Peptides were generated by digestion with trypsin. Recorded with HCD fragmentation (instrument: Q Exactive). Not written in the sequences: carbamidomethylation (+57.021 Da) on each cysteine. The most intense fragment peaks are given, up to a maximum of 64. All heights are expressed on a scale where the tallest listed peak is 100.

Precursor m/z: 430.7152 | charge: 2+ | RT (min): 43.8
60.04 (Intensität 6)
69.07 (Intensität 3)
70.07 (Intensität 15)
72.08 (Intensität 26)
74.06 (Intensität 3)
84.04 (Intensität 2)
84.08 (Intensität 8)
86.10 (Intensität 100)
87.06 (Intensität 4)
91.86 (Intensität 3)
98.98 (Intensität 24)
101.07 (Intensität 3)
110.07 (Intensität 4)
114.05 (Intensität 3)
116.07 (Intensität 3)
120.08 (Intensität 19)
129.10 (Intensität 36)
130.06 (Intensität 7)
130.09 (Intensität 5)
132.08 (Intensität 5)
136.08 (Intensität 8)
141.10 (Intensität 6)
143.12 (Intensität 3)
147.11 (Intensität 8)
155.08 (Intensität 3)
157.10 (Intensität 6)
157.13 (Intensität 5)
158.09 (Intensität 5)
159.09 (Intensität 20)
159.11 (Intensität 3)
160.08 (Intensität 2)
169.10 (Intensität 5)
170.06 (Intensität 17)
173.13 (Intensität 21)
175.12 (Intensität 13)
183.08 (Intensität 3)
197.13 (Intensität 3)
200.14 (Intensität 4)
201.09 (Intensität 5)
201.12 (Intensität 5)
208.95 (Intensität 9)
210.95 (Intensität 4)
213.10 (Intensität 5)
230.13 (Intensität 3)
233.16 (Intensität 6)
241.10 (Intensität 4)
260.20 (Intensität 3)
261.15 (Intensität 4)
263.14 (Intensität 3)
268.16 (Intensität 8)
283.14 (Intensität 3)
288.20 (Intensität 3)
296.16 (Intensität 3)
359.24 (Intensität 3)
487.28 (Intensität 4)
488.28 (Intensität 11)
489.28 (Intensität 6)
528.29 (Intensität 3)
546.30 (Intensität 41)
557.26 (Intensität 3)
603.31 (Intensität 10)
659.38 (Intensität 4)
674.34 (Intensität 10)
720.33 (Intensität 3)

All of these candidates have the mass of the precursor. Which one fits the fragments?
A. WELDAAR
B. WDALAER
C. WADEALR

C = WADEALR. Series b and y, matched ions: 2 for A, 4 for B and 6 for C.

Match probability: 99%
Peak identities: 175.12 [y1], 288.20 [y2], 359.24 [y3], 488.28 [y4], 603.31 [y5], 674.34 [y6], 158.09 [y1-NH3], 230.13 [a2], 84.04 [Imm-E-H2O], 86.10 [Imm-L/I], 159.09 [Imm-W]